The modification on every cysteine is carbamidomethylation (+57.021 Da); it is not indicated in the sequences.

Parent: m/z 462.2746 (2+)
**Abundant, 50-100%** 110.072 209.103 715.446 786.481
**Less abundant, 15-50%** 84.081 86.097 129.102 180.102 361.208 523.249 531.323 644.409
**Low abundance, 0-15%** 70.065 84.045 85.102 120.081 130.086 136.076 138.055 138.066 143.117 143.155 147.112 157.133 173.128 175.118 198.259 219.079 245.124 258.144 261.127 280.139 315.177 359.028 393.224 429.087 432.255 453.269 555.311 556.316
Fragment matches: y1 +R 175.118; y4 +GLS 432.255; y5 +V 531.323; y6 +L 644.409; y7 +A 715.446; y8 +A 786.481; b2 +HA 209.103; b3 +A 280.139; b4 +L 393.224; y2-NH3 245.124; precursor-H2O++ 453.269; int GLS 258.144; imm(L/I) 86.097; imm(H) 110.072
Leading candidate: HAALVGLSR [very strong]
Chemical formula: C40H70N14O11
Explained intensity: 65%
Protein: Importin N-terminal domain-containing protein (SMACR_03371, A0A8S8ZXC8)
Location: 402-410
Residues the ladder does not order: G6-S8

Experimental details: The sample comes from Sordaria macrospora. Experimental condition: strain: R19027 (wild type); genotype: wild type; genome: PRJNA391581; material: mycelium; time: 7 days; medium: BMM liquid medium; method: trypsin digestion, pH 8. Digestion was done with trypsin.